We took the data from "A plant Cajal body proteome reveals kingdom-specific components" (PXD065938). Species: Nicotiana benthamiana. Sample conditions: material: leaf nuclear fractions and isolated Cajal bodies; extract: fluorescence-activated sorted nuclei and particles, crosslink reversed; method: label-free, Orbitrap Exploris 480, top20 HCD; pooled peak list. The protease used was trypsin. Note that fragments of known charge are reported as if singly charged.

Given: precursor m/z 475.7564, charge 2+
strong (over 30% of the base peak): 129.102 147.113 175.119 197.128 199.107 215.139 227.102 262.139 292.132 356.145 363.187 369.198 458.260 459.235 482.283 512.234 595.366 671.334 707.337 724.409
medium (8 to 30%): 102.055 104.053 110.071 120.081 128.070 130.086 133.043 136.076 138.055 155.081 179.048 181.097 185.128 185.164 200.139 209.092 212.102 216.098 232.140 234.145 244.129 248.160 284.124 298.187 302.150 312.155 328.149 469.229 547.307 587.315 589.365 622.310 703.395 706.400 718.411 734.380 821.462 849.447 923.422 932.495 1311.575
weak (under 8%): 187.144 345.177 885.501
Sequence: [+26.0157]-EAELIHGR
Match confidence: 80%
Other candidates: something unlisted [20%]
Interpreted peaks: 102.055 immonium E, 110.071 immonium H, 128.070 a1, 175.119 y1, 199.107 a2, 209.092 b2-H2O, 227.102 b2, 232.140 y2, 298.187 y5++, 328.149 a3, 356.145 b3, 369.198 y3, 469.229 b4, 482.283 y4, 595.366 y5, 706.400 y6-H2O, 724.409 y6